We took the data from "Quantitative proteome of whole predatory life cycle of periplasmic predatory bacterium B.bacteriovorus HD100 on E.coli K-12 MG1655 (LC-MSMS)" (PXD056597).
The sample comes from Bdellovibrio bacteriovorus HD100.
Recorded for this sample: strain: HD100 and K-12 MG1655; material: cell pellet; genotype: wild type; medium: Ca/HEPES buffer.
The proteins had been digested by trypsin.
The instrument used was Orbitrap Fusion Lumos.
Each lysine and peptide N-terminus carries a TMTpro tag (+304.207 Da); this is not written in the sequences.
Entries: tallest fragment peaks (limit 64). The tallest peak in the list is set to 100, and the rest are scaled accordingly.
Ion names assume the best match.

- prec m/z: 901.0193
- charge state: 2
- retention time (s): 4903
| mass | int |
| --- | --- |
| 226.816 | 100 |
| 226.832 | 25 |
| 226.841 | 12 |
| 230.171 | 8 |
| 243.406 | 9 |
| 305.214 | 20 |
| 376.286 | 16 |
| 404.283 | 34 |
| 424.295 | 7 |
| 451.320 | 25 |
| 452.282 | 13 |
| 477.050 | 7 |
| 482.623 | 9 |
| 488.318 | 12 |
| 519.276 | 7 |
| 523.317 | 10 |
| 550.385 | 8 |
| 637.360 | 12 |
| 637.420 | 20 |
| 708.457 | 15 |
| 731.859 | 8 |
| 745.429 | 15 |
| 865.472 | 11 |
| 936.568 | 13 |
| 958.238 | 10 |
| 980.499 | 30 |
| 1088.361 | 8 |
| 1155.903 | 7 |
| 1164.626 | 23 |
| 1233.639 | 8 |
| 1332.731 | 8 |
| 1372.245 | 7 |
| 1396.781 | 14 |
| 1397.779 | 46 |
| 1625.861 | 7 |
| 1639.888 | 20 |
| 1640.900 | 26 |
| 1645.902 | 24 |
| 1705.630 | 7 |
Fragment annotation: 451.320 is y1 | 550.385 is y2 | 637.420 is y3 | 708.457 is y4 | 936.568 is y6 | 452.282 is b1 | 523.317 is b2 | 637.360 is b3 | 865.472 is b5 | 980.499 is b6 | 1164.626 is b8 | 1233.639 is b9-H2O | 305.214 is intact tag
Assignment: FANLDDLASVK
Conf.: 99%
Alternative assignments: none in contention
Formula: C69[13C]14H135N15[15N]4O24 | Calculated mass: 1800.0278 Da | Mass error: -2.1 ppm | Explained intensity: 31% | Bonds covered: 9 of 10 | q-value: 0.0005 | From protein: Similar to cell wall-associated protein wapA (Bd0109, Q6MRH5) | Taxon: Bdellovibrio bacteriovorus